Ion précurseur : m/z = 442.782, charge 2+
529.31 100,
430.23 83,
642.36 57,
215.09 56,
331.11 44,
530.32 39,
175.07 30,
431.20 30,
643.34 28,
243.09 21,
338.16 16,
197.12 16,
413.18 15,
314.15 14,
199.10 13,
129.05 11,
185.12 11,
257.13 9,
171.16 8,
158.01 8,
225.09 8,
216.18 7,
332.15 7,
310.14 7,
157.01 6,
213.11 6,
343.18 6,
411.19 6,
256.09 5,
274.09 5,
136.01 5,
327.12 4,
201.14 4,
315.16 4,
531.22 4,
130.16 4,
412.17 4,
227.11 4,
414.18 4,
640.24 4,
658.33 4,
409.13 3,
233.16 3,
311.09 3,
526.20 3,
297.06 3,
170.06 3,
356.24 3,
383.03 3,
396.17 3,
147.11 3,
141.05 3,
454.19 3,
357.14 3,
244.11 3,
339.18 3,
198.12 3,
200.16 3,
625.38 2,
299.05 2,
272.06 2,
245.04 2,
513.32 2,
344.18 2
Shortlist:
  ELIVVGVR [high]
Backbone bonds with an ion: 6 of 7 | Protein: Extracellular solute-binding protein, family 3 (Tery_4514, Q10W75) | Organism: Trichodesmium erythraeum | Neutral mass: 883.549 Da | Order taken from the database: E1-L2
What each peak is: y5+ 529.31 | y4+ 430.23 | y6+ 642.36 | a2+ 215.09 | y3+ 331.11 | y5+ M+1 530.32 | y1+ 175.07 | y4+ M+1 431.20 | y6+ M+1 643.34 | b2+ 243.09 | b3-H2O+ 338.16 | y4-NH3+ 413.18 | y3-NH3+ 314.15 | y2-NH3+ 257.13 | y1-NH3+ 158.01 | b2-H2O+ 225.09 | y2-H2O+ 256.09 | y2+ 274.09 | y4-NH3+ M+1 414.18 | b3+ 356.24 | y6-NH3+ 625.38

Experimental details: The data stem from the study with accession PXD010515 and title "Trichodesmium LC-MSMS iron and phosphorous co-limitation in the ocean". Taxon: Trichodesmium erythraeum IMS101. Sample conditions: strain: IMS101. Digestion of the proteins employed trypsin. MS used: Orbitrap Fusion. The fragment scans are low resolution (about ±0.5 m/z).